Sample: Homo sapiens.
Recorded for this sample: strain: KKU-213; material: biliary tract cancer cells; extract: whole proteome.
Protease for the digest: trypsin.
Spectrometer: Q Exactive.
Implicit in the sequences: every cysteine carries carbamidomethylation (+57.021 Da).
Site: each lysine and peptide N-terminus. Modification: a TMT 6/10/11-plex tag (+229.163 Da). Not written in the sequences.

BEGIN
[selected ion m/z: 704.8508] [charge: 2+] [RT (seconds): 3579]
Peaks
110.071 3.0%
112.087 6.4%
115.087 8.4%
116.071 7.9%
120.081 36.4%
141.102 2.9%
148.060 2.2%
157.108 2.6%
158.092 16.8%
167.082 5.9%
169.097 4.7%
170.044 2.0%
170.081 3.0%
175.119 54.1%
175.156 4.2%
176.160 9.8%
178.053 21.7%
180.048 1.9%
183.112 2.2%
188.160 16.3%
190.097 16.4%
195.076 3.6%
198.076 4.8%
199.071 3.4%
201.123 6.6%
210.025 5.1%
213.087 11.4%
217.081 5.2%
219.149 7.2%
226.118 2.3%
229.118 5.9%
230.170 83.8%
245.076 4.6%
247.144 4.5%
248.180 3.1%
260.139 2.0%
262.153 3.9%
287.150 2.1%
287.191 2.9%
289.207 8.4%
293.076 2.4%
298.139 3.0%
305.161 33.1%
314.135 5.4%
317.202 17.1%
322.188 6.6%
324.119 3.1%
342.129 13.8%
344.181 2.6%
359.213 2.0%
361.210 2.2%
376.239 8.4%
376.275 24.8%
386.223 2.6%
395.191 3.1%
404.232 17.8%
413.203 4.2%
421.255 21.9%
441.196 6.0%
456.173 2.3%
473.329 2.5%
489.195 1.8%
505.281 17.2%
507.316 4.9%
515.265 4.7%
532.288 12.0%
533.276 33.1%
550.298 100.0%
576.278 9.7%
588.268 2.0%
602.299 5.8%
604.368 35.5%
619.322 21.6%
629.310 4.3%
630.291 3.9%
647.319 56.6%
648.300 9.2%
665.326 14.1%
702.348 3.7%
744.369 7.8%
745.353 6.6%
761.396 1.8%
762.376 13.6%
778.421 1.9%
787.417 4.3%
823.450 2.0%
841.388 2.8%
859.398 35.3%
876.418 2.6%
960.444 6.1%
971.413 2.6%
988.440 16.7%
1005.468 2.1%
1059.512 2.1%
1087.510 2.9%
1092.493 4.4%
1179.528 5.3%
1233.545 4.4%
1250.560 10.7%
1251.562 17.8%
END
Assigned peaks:
- 175.119: y1
- 322.188: y2
- 421.255: y3
- 550.298: y4
- 665.326: y5
- 762.376: y6
- 876.418: y7
- 1005.468: y8
- 1092.493: y9
- 317.202: b1
- 404.232: b2
- 533.276: b3
- 647.319: b4
- 744.369: b5
- 859.398: b6
- 988.440: b7
- 1087.510: b8
- 157.108: y1-H2O
- 158.092: y1-NH3
- 305.161: y2-NH3
- 532.288: y4-H2O
- 648.300: y5-NH3
- 745.353: y6-NH3
- 386.223: b2-H2O
- 515.265: b3-H2O
- 629.310: b4-H2O
- 630.291: b4-NH3
- 841.388: b6-H2O
- 971.413: b7-NH3
- 289.207: a1
- 376.239: a2
- 505.281: a3
- 619.322: a4
- 960.444: a7
- 1059.512: a8
- 199.071: int(SE-H2O)
- 201.123: int(EV-CO)
- 213.087: int(PN[Deamidated])
- 217.081: int(SE)
- 219.149: int(VF-CO)
- 229.118: int(EV)
- 245.076: int(N[Deamidated]E)
- 247.144: int(VF)
- 324.119: int(PN[Deamidated]E-H2O)
- 342.129: int(PN[Deamidated]E)
- 441.196: int(PN[Deamidated]EV)
- 456.173: int(ENPN[Deamidated])
- 588.268: int(PN[Deamidated]EVF)
- 112.087: imm R-NH3
- 120.081: imm F
- 230.170: whole tag
Leading candidate: SSENPN[Deamidated]EVFR - high, 99%
Monoisotopic mass: 1407.6833 Da | Mass error: +2.6 ppm | Share of listed intensity explained: 72% | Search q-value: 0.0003 | Source protein: Ubiquitin carboxyl-terminal hydrolase 5 (USP5, P45974) | Stretches of unproven order: none